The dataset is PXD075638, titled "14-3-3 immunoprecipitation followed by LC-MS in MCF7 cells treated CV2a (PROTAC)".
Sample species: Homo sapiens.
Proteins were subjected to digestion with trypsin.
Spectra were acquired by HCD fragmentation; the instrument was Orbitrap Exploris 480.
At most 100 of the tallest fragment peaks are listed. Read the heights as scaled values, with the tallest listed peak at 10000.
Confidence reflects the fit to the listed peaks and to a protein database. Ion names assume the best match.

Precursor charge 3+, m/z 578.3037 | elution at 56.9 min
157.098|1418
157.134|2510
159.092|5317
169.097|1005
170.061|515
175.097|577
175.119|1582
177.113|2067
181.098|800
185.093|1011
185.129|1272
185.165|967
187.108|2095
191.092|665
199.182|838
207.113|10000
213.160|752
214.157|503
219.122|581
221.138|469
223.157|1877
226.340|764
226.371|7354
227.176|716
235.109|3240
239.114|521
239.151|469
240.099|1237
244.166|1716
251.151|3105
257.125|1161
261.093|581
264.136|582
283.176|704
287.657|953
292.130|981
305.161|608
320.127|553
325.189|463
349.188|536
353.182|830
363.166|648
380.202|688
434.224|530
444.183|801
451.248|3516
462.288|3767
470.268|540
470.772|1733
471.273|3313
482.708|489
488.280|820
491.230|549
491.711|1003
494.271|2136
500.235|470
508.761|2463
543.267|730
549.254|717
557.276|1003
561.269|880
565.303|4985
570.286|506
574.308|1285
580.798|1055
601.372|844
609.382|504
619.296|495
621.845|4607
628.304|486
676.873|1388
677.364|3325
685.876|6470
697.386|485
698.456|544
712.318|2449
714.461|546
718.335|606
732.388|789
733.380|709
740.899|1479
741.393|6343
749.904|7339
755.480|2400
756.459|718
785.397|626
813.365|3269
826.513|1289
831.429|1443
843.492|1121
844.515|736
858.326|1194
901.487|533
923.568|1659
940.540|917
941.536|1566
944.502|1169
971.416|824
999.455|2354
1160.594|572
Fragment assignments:
y1 175.119
a2 207.113
b2 235.109
y4^2+ 287.657
b3 363.166
y7^2+ 451.248
b4 491.230
y8^2+ 508.761
y4-NH3 557.276
y9^2+ 565.303
y4 574.308
y10^2+ 621.845
y11-H2O^2+ 676.873
y11-NH3^2+ 677.364
y11^2+ 685.876
y12-H2O^2+ 740.899
y12-NH3^2+ 741.393
y12^2+ 749.904
y6-NH3 785.397
y13^2+ 831.429
y7 901.487
Top hit: AYQQILDVLDENRR (0.99)
Mods: none
Formula: C74H121N23O25
Precursor error: -0.6 ppm
Matched intensity: 40%
Cleavages seen: 9 of 13
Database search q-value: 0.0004
Source protein: Mitochondrial fission factor (MFF, Q9GZY8)
Taxon: Homo sapiens
Measured neutral mass: 1731.889 Da